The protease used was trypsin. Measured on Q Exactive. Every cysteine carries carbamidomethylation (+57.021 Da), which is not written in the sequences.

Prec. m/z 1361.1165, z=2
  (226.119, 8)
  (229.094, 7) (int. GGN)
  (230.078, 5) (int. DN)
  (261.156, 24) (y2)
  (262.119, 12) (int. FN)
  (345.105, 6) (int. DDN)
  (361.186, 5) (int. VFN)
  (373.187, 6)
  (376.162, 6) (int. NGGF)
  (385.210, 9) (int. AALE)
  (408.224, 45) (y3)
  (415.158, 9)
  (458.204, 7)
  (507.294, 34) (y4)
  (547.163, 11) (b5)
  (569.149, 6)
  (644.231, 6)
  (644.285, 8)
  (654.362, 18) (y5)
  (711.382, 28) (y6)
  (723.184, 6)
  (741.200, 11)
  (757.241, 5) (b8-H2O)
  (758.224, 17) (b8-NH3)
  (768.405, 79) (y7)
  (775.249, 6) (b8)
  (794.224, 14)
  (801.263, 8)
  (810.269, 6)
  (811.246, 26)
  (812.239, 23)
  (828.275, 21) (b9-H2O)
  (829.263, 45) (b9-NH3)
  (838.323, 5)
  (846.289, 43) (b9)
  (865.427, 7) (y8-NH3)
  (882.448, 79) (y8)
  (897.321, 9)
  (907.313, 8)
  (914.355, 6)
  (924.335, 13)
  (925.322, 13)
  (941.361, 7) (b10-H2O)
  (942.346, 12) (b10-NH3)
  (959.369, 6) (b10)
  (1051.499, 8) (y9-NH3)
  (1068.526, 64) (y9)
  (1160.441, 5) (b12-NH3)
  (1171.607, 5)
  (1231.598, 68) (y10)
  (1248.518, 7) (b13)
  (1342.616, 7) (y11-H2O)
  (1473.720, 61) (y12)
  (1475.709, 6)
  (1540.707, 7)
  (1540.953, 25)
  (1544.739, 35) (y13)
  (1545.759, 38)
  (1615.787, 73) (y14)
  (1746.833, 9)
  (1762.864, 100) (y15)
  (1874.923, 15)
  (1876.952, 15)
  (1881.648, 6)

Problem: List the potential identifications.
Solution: SDDNDGGNALFAALEYWNGGFVFNK
Probability: 99%

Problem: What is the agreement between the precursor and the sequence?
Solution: m/z (calc) = 1361.1144; error = +1.5 ppm.

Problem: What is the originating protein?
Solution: Uncharacterized protein (TPHV1_40128, A0A0B7H068, Treponema phagedenis), residues 136 to 160 (other genes whose proteins hold it: 1).

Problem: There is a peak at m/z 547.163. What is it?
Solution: Ion b5 is the peak at m/z 547.163: the first 5 residues (SDDND), charge 1+.

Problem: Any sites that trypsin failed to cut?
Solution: The peptide contains none.